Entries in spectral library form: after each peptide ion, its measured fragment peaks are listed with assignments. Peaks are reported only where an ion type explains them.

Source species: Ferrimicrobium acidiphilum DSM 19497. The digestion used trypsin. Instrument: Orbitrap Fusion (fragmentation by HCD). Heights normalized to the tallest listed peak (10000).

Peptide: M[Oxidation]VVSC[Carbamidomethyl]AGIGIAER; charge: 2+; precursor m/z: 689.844
(175.119 201) y_1
(183.113 221) b_2-CH4SO
(219.116 3657) a_2
(247.111 3044) b_2
(248.069 105) internal-SC[Carbamidomethyl]
(282.182 356) b_3-CH4SO
(304.162 223) y_2
(318.185 351) a_3
(328.168 115) b_3-H2O
(346.180 3706) b_3
(369.212 188) b_4-CH4SO
(375.199 904) y_3
(415.202 184) b_4-H2O
(433.214 452) b_4
(488.282 258) y_4
(545.305 2061) y_5
(566.795 179) y_11²⁺
(575.231 146) b_5-H2O
(657.846 1168) precursor-CH4SO²⁺
(664.283 296) b_6
(680.840 256) precursor-H2O²⁺
(715.411 2563) y_7
(721.299 170) b_7
(786.448 2125) y_8
(806.391 100) a_8
(816.378 140) b_8-H2O
(834.383 276) b_8
(891.400 150) b_9
(946.479 2520) y_9
(1004.489 205) b_10
(1015.499 232) y_10-H2O
(1033.511 10000) y_10
(1114.568 106) y_11-H2O
(1132.578 7515) y_11
(1231.642 402) y_12
Assignment confidence: 99%